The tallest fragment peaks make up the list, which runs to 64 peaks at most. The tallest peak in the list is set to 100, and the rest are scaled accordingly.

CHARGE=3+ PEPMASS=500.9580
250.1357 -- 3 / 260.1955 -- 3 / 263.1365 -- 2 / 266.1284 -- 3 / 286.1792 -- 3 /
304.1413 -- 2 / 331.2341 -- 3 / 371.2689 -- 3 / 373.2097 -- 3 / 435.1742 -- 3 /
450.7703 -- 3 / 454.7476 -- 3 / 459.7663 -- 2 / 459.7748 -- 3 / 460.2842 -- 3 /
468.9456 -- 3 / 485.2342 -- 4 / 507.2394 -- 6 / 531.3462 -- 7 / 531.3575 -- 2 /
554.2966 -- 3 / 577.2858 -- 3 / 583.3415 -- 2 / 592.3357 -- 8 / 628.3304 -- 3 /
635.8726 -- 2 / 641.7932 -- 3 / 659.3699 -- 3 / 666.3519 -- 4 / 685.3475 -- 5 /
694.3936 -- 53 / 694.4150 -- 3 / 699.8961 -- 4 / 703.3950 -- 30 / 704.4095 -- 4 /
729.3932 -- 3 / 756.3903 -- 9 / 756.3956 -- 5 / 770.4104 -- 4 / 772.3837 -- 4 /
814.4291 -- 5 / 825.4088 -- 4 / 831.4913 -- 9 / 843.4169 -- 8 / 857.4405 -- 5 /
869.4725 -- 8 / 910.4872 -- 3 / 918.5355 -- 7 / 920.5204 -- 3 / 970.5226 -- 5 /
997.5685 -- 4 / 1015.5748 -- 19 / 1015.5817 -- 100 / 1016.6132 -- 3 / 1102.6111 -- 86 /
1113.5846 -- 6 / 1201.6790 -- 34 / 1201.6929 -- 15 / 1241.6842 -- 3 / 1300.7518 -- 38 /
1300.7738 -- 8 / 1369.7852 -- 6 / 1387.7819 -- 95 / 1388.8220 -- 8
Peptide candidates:
1. ISVVSPSKGDLSALK, high, 99%
Theoretical neutral mass: 1499.8559 Da
Error: -2.5 ppm
Matched intensity: 60%
Backbone bonds with an ion: 11 of 14
Protein: Uncharacterized protein (D1632_04670, A0A3M7LD73)
Protein positions: 78-92
Residues whose order the peaks leave open: G9-D10, L11-S12, L14-K15
Interpreted peaks:
m/z 260.20: y2
m/z 331.23: y3
m/z 373.21: internal SVVS
m/z 459.77: y9²⁺
m/z 485.23: internal PSKGD
m/z 531.35: y5
m/z 583.34: b6
m/z 592.34: y12-H2O²⁺
m/z 694.39: y14²⁺
m/z 703.40: y7
m/z 831.49: y8
m/z 918.54: y9
m/z 970.52: b10
m/z 997.57: y10-H2O
m/z 1015.57: y10
m/z 1102.61: y11
m/z 1201.68: y12
m/z 1241.68: b13
m/z 1300.75: y13
m/z 1369.79: y14-H2O
m/z 1387.78: y14

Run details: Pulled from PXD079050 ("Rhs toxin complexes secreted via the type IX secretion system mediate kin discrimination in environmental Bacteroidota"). In terms of species, the sample is from Chryseobacterium nematophagum. Sample details: material: culture supernatant (secreted proteins); genotype: wild type; time: overnight culture; extract: TCA precipitation. Digestion of the proteins employed trypsin. Spectrometer: timsTOF HT.